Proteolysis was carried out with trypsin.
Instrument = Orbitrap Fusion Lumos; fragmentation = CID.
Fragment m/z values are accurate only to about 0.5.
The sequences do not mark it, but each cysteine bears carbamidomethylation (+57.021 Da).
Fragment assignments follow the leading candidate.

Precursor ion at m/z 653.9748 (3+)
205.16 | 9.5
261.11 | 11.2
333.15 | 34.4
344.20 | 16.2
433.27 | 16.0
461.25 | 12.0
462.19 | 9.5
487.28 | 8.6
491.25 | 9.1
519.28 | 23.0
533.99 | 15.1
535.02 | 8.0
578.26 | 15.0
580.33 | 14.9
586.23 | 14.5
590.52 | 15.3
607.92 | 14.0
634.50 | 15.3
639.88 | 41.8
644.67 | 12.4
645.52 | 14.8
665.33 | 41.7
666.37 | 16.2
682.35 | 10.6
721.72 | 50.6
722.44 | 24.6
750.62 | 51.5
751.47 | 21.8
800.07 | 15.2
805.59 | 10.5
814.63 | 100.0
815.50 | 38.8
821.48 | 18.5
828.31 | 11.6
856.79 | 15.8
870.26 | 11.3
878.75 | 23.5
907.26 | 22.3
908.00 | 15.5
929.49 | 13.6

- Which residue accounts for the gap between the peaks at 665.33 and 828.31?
  For a gap of 162.98, the match is tyrosine (Y), with residue mass 163.06.

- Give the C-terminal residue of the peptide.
  Lysine [K].

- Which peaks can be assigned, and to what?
    261.11 y2 +NK
  578.26 y5 +GME
  665.33 y6 +S
  828.31 y7 +Y
  929.49 y8 +T
  533.99 y9(2+) +H
  590.52 y10(2+) +L
  639.88 y11(2+) +V
  721.72 y12(2+) +Y
  814.63 y13(2+) +W
  878.75 y14(2+) +Q
  586.23 y14(3+)
  205.16 b2 +FG
  333.15 b3 +Q
  519.28 b4 +W
  682.35 b5 +Y
  491.25 a4
  907.26 y15(2+) or b15(2+)
  666.37 y6 isotope

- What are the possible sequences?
  1) FGQWYVLHTYSGMENK (secure)

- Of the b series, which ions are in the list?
  b2, b3, b4 and b5.

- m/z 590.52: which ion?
  m/z 590.52 is assigned as y10(2+), that is, the last 10 residues (LHTYSGMENK), charge 2+.

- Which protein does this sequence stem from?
  Transcription termination/antitermination protein NusG (nusG, U1EU03), residues 122 to 137.